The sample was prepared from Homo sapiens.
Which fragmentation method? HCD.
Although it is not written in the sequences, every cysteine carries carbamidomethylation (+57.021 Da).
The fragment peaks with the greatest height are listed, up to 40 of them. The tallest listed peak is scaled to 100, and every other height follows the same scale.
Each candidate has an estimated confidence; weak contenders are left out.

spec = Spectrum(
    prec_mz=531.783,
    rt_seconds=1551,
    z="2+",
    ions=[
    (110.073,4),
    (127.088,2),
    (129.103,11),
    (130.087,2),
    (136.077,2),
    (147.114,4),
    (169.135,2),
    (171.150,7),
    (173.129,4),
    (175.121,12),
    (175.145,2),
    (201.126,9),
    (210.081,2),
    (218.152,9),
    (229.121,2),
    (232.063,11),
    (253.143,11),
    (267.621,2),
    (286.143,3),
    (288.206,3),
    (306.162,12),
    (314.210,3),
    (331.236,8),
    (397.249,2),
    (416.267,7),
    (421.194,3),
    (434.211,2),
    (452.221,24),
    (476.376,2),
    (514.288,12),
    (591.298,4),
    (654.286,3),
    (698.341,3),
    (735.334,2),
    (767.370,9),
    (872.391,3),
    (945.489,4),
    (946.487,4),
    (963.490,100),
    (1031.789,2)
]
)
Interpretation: [Acetyl]-GERFAEIAK
Estimated confidence: 90%
Theoretical neutral mass: 1061.5506 Da | Bond coverage: 3 of 8 | Observed mass: 1061.551 Da
Fragment assignments:
147.114 → y1 +K
218.152 → y2 +A
331.236 → y3 +I
129.103 → y1-H2O
130.087 → y1-NH3
201.126 → y2-NH3
314.210 → y3-NH3
514.288 → y5-NH3
946.487 → y8-NH3